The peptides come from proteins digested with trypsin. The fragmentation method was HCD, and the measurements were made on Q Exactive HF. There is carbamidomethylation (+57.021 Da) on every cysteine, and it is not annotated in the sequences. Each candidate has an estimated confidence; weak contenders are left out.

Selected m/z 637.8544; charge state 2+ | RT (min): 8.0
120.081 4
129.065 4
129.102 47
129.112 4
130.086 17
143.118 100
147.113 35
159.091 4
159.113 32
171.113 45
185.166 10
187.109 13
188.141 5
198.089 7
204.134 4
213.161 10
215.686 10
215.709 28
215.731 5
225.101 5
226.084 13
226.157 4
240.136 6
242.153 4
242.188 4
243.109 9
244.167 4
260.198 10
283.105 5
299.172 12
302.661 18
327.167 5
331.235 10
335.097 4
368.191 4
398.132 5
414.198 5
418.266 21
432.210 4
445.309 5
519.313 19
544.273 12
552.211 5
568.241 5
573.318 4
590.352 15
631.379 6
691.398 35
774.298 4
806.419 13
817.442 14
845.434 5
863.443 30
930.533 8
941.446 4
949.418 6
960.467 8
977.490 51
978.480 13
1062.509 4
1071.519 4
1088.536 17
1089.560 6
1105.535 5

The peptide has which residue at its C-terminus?
It is lysine (K).

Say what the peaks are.
129.102 y(1)-H2O | 130.086 y(1)-NH3 | 147.113 y(1) | 159.113 a(2) | 187.109 b(2) | 204.134 y(2) | 327.167 b(4)-H2O | 445.309 y(4) | 631.379 y(6) | 817.442 y(8) | 930.533 y(9)

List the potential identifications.
SVGTLGEADLKGK
Confidence: 0.99
Likely interfering peptide: GLQNGDTATSAIK [z=2] - 171.113 b(2) | 260.198 y(2) | 299.172 b(3) | 331.235 y(3) | 418.266 y(4) | 519.313 y(5) | 590.352 y(6) | 691.398 y(7) | 863.443 y(9) | 977.490 y(10)